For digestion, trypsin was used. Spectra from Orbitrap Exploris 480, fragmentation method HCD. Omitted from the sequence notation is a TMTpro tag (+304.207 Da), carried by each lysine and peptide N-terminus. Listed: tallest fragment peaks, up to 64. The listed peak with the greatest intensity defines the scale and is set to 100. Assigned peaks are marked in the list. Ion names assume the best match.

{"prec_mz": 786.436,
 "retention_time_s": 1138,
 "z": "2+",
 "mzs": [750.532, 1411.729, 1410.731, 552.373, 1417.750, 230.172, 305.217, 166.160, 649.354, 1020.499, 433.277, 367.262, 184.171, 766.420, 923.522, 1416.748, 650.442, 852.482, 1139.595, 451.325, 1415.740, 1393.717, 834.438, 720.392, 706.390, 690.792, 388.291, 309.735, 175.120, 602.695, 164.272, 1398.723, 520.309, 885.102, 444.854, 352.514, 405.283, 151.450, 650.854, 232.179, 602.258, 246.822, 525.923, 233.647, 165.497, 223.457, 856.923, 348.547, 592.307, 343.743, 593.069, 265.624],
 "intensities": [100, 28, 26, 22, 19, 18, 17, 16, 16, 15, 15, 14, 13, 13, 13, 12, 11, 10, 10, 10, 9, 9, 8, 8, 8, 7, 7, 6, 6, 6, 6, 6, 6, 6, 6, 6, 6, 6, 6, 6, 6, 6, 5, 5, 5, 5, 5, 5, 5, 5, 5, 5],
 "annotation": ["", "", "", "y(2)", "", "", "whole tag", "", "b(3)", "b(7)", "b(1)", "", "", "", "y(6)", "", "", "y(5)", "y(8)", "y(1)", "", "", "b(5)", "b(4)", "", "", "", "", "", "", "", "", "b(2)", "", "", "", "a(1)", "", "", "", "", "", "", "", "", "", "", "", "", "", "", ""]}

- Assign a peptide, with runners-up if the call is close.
  1) QSEANADTK, confident, 99%

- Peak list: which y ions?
  y1, y2, y5, y6 and y8.

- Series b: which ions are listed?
  b1, b2, b3, b4, b5 and b7.

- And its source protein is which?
  Sodium leak channel NALCN (Nalcn, Q8BXR5), residues 616 to 624.